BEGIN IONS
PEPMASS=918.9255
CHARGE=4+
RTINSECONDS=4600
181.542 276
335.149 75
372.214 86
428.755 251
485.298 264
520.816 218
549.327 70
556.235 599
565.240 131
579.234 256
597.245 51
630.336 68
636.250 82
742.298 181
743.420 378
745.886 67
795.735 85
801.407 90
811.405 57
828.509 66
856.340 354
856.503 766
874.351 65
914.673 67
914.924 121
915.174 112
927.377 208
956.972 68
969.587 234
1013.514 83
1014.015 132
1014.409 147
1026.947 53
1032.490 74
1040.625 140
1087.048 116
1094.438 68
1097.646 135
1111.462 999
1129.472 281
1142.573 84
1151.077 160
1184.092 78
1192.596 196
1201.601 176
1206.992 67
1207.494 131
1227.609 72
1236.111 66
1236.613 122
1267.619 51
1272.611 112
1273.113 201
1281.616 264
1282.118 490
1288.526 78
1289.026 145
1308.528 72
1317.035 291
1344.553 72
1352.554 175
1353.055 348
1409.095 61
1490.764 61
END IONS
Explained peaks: nothing assigned
Candidate sequences: none found

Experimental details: Source species: Homo sapiens. Sample details: strain: HCT116; material: cells; genotype: RPN11 biotin-TEV tagged knock-in; treatment: in situ SDA UV crosslinking. Digestion enzyme: trypsin. Instrument used: Orbitrap Eclipse.